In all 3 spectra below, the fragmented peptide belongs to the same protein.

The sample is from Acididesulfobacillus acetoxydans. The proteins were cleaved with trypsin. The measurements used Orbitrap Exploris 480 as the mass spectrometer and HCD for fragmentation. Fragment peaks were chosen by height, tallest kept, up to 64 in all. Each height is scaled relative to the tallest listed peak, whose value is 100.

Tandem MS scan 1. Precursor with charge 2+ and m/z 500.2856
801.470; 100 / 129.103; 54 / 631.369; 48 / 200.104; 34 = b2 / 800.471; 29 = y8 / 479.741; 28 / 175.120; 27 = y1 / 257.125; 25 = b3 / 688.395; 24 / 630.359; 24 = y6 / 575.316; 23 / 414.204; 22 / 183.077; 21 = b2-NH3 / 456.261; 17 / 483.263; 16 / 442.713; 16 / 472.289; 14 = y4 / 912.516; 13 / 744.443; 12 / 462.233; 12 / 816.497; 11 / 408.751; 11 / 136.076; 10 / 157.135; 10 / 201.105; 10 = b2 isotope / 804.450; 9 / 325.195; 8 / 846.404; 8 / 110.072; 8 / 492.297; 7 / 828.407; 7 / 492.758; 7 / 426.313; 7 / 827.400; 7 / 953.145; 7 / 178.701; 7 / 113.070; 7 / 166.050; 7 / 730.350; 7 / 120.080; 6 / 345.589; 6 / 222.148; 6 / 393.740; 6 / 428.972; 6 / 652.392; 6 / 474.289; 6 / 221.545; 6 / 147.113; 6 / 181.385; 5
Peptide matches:
* AQGIGTPSLR: high

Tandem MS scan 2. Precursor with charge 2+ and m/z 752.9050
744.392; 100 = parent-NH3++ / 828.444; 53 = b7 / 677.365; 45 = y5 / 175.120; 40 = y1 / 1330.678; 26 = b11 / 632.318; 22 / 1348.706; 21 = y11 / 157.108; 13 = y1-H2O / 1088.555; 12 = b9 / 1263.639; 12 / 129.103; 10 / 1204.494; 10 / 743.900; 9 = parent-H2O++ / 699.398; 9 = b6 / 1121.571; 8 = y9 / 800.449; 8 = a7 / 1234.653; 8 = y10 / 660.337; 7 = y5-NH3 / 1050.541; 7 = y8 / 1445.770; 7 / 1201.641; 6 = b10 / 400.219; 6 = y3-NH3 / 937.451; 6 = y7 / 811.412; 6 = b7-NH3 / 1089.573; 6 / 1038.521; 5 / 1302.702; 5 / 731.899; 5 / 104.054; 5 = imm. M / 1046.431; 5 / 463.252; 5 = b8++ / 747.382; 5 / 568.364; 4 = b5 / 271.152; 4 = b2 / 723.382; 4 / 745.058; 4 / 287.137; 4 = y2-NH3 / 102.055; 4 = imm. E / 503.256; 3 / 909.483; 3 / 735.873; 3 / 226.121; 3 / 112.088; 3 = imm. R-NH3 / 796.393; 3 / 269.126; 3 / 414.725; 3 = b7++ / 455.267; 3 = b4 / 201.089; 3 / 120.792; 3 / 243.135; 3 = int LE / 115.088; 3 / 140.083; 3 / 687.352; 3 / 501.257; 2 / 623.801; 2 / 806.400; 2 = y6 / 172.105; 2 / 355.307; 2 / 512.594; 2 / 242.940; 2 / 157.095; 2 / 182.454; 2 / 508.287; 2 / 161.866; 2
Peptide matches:
* RNLALMEPYLER: high

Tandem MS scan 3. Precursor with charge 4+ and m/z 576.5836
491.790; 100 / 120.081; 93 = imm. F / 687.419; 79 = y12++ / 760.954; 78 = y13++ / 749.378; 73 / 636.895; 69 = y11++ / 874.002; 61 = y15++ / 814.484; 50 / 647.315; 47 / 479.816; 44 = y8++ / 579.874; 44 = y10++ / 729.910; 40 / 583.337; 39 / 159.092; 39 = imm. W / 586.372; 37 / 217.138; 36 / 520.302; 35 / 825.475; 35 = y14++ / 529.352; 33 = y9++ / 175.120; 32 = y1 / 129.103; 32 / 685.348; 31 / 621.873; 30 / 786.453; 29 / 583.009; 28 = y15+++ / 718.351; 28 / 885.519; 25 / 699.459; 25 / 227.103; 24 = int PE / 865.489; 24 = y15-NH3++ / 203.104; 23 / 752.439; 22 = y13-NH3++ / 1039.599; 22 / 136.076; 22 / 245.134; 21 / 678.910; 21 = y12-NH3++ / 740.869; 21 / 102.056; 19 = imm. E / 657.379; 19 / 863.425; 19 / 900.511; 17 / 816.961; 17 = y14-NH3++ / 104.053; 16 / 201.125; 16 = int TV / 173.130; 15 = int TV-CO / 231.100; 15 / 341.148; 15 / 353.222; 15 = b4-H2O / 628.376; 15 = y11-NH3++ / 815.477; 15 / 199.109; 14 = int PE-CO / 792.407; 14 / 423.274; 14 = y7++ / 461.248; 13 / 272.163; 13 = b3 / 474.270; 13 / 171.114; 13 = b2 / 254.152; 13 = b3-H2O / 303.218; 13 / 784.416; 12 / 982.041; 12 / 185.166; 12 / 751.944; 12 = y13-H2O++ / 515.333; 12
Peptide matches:
* LGTVWPEFTNTVLATKLTRR: high

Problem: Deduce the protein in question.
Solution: 4Fe-4S ferredoxin, iron-sulphur binding, conserved site (DEACI_1303, A0A8S0X498).

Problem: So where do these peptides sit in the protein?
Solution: LGTVWPEFTNTVLATKLTRR (142-161), RNLALMEPYLER (288-299), AQGIGTPSLR (370-379).

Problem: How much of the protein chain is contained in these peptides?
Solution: Coverage by residue: 42 of 472 (9%).